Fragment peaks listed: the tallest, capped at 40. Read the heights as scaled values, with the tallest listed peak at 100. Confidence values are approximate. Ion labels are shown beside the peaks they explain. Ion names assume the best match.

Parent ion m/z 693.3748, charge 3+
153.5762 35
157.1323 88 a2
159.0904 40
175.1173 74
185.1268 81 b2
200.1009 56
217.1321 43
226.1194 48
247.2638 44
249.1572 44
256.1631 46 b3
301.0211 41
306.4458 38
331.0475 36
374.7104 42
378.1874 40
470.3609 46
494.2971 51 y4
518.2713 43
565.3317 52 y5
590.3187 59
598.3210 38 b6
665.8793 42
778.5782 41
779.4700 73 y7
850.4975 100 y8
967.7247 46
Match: ALAQVDSSQGSALATLATFVK [fairly high, 90%]
PTMs: none
Chemical formula: C91H152N24O31
Error: -1.4 ppm
Explained intensity: 38%
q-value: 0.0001
Species: Nitrospira moscoviensis
Stretches of unproven order: A1-L2, Q4-D6, S7-L13, T15-L16, T18-K21

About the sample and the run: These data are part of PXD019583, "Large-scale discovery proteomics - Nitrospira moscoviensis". Origin (species): Nitrospira moscoviensis. Digested with trypsin. The experiment used Q Exactive as its mass spectrometer.